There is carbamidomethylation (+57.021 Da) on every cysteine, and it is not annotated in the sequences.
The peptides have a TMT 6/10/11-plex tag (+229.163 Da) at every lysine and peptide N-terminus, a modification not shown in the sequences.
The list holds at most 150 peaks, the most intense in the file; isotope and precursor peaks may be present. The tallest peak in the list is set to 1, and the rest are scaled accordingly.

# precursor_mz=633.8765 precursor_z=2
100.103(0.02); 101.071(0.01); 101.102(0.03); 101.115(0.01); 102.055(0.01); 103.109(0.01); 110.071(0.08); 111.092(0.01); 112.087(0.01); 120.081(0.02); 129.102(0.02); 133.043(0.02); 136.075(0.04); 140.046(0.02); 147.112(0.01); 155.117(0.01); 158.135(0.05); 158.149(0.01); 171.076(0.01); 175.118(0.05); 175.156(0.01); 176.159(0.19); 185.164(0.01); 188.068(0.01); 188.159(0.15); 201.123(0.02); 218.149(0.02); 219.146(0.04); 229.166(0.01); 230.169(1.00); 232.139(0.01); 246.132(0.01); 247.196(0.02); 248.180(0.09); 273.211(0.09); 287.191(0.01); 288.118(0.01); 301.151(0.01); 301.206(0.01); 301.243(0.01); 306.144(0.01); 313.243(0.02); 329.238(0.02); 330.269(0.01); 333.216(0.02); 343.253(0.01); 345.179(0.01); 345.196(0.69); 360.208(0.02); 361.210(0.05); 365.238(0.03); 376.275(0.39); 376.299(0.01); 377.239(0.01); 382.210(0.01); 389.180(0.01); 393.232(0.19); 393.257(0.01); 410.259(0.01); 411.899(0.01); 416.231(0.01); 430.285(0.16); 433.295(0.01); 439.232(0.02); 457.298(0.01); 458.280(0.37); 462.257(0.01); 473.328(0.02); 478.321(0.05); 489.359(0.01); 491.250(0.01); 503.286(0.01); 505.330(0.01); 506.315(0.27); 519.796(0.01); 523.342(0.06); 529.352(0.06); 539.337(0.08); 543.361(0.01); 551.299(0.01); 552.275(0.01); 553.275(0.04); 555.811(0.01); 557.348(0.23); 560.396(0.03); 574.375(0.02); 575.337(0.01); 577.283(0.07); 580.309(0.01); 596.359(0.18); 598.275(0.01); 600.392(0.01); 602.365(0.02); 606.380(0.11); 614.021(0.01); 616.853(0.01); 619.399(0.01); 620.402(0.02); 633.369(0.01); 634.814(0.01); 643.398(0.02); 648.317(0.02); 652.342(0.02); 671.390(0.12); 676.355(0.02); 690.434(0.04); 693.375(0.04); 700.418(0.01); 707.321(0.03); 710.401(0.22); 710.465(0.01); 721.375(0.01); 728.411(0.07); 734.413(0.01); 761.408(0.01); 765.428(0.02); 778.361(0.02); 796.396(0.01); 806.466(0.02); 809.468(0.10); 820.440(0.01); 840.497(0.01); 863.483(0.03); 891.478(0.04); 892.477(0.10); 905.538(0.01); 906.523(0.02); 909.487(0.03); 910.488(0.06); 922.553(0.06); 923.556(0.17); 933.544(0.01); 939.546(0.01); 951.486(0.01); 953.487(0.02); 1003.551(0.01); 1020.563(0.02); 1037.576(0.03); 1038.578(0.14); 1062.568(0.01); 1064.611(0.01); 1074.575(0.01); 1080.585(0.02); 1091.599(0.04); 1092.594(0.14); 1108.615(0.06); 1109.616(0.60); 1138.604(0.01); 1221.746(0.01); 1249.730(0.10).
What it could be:
1) DLVNGYK - 90%
2) DIVNGYK - 5%
Elemental formula: C52[13C]8H97N11[15N]2O16
Explained intensity: 47%
Residues whose order the peaks leave open: none
Peak annotations (first sequence): 136.075 [immonium Y]; 230.169 [cleaved tag]; 345.196 [b1]; 376.275 [y1]; 430.285 [a2]; 458.280 [b2]; 529.352 [a3]; 539.337 [y2]; 557.348 [b3]; 596.359 [y3]; 643.398 [a4]; 671.390 [b4]; 693.375 [y4-17]; 700.418 [a5]; 710.401 [y4]; 728.411 [b5]; 809.468 [y5]; 863.483 [a6]; 891.478 [b6]; 922.553 [y6]

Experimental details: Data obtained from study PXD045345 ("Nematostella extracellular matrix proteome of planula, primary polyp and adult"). The biological source of the sample is Nematostella vectensis. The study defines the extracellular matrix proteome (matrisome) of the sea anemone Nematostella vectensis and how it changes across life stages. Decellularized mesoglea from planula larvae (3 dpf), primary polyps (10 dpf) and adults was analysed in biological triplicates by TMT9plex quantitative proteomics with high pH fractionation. Sample details: material: decellularized mesoglea (extracellular matrix). Proteolysis was carried out with trypsin. These spectra were measured on Q Exactive.